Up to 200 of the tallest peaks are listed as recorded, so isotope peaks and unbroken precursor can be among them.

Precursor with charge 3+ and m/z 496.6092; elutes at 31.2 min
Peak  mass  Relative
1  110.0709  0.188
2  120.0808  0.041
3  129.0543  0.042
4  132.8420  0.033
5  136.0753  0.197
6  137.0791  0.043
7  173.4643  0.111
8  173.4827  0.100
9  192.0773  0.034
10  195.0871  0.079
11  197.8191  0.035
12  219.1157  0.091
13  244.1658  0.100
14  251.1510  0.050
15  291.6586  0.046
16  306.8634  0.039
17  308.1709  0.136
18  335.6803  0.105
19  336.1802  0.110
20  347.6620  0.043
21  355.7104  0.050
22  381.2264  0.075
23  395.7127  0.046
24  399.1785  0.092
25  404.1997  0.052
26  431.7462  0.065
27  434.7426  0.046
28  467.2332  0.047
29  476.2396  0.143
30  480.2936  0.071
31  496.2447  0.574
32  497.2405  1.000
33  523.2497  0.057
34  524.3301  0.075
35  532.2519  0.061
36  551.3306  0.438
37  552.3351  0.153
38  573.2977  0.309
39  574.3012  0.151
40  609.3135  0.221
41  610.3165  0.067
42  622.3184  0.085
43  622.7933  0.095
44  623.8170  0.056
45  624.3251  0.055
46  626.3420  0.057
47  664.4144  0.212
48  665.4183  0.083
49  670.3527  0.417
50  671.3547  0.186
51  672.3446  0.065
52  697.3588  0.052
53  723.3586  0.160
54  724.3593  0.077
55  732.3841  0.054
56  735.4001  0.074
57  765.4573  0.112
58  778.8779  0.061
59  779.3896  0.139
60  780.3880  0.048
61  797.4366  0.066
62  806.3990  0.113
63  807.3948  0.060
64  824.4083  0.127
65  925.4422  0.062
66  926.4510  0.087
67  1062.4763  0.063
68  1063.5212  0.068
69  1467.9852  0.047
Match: GHFGPINTIAVHPK (prob. 99%)
Modified residues: none; Backbone bonds with an ion: 9 of 13; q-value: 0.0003; Taxon: Schizosaccharomyces japonicus
Matched peaks: Imm-H = 110.07, Imm-F = 120.08, b2 = 195.09, y2 = 244.17, internal-AVH = 308.17, y3 = 381.23, b4 = 399.18, y8-17^2 = 431.75, y4 = 480.29, y5 = 551.33, y5 iso1 = 552.34, b6 = 609.31, b6 iso1 = 610.32, y6 = 664.41, y6 iso1 = 665.42, b7 = 723.36, b7 iso1 = 724.36, y7 = 765.46, b8-18 = 806.40, b8 = 824.41

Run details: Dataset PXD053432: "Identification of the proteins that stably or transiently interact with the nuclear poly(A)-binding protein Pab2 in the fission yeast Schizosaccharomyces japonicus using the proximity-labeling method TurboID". The sample under study is from Schizosaccharomyces japonicus. The sample: material: vegetative cells; genotype: Pab2-TurboID fusion; treatment: bait: Pab2-TurboID proximity labeling; extract: streptavidin enrichment of biotinylated proteins. Digestion protease: trypsin. The measurements used Orbitrap Fusion as the mass spectrometer and HCD for fragmentation.